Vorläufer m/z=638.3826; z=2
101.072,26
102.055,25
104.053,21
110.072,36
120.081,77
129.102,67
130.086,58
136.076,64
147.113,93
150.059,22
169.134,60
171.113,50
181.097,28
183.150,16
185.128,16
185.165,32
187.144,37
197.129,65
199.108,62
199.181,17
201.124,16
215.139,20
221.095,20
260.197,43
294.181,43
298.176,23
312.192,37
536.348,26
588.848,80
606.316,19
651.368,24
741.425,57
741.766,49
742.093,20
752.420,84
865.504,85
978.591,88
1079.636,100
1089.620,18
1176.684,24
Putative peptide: VPTLLTDYILK
Confidence: very high
Modifications: none
Formula: C61H102N12O17
Calculated monoisotopic mass: 1274.7486 Da
Error: +1.6 ppm
Backbone bonds with an ion: 9 of 10
Precursor neutral mass: 1274.751 Da
Order not fixed by the main ion series: Y8-I9
Ions assigned: y1-H2O (129.102) | y1-NH3 (130.086) | imm(Y) (136.076) | y1 (147.113) | a2 (169.134) | int PT-CO (171.113) | int PT-H2O (181.097) | int TL-CO (187.144) | b2 (197.129) | int PT (199.108) | int TL (215.139) | y2 (260.197) | int PTL-H2O (294.181) | b3 (298.176) | int PTL (312.192) | y4 (536.348) | y10++ (588.848) | y5 (651.368) | y6 (752.420) | y7 (865.504) | y8 (978.591) | y9 (1079.636) | y10 (1176.684)

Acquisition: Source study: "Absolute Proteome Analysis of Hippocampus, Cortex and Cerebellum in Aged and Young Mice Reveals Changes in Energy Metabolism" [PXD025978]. In terms of species, the sample is from Mus musculus. Sample details: strain: C57BL/10J; extract: SDS lysate, MED FASP LysC and trypsin digest. Proteolytic enzyme: trypsin. Instrument: Q Exactive HF (fragmentation by HCD).